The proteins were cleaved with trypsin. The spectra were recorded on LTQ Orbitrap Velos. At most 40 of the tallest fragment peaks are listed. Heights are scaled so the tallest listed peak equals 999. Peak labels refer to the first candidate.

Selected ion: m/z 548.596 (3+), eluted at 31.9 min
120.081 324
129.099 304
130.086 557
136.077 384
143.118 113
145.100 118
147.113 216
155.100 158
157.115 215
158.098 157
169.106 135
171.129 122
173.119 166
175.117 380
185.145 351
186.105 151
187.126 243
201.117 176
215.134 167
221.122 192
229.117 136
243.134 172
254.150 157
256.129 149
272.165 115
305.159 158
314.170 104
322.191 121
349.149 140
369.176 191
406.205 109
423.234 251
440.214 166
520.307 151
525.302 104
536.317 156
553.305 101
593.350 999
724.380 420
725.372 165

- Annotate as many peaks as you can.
  175.117 (y1), 423.234 (y3), 536.317 (y4), 724.380 (y6), 349.149 (b3), 305.159 (y2-NH3), 406.205 (y3-NH3), 120.081 (imm F), 136.077 (imm Y)

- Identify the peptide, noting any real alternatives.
  YGQEDIDVMGLTFR (prob. 0.99)